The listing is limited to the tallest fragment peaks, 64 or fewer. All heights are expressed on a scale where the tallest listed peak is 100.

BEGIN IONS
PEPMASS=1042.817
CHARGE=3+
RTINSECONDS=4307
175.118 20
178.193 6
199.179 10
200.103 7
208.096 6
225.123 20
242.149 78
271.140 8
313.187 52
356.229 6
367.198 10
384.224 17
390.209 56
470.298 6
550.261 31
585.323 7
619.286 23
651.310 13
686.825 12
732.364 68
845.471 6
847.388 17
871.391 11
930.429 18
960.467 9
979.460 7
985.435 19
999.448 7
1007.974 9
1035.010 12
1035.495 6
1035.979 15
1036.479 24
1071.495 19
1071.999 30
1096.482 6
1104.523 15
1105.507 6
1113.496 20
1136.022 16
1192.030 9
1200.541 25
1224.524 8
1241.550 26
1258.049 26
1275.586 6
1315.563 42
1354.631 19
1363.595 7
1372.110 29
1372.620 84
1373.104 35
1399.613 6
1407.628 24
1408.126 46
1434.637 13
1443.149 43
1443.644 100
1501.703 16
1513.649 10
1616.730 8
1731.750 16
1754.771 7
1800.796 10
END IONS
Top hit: LQAALDDEEAGGRPAMEPGNGSLDLGGDSAGR 0.99
PTMs: none
Molecular formula: C126H204N40O51S
Share of listed intensity explained: 80%
Protein: Heterogeneous nuclear ribonucleoprotein U (HNRNPU, Q00839)
Residues: 38-69
Protein's organism: Homo sapiens
Precursor neutral mass: 3125.429 Da
Residues whose order the peaks leave open: L1-Q2, G12-R13, P14-M16, G19-N20, G21-S22, G26-D28, S29-G31
Marked peaks:
m/z 175.118: y1
m/z 200.103: int(QA)
m/z 225.123: b2-NH3
m/z 242.149: b2
m/z 271.140: int(QAA)
m/z 313.187: b3
m/z 356.229: a4
m/z 367.198: b4-NH3
m/z 384.224: b4
m/z 390.209: y4
m/z 619.286: y7
m/z 686.825: y15++
m/z 732.364: y8
m/z 847.388: y9
m/z 960.467: y10
m/z 985.435: b9
m/z 1035.979: y22++
m/z 1036.479: y22++ isotope
m/z 1071.495: y23++
m/z 1071.999: y23++ isotope
m/z 1096.482: b11-NH3
m/z 1104.523: y12
m/z 1113.496: b11
m/z 1136.022: y24++
m/z 1192.030: y25-NH3++
m/z 1200.541: y25++
m/z 1258.049: y26++
m/z 1275.586: y14
m/z 1315.563: y27++
m/z 1354.631: y15-H2O
m/z 1363.595: y28-NH3++
m/z 1372.110: y28++
m/z 1372.620: y15
m/z 1407.628: y29++
m/z 1408.126: y29++ isotope
m/z 1434.637: y30-NH3++
m/z 1443.149: y30++
m/z 1443.644: y30++ isotope
m/z 1501.703: y16
m/z 1754.771: b17
m/z 1800.796: y19
Probably co-isolated: LIKDDFLQQNGYTPYDR/2 at m/z 1043.51, with b4 470.298, y4 550.261, b5 585.323, y5 651.310, b7 845.471, y7 871.391, y10 1241.550, y13 1616.730, y14 1731.750

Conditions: Sample source (organism): Homo sapiens. The sample: material: retinal pigment epithelium, organelle-enriched fraction; clinical group: no AMD (Minnesota Grading System stage 1). Digestion protease: trypsin. The instrument in this experiment was Orbitrap Fusion Lumos.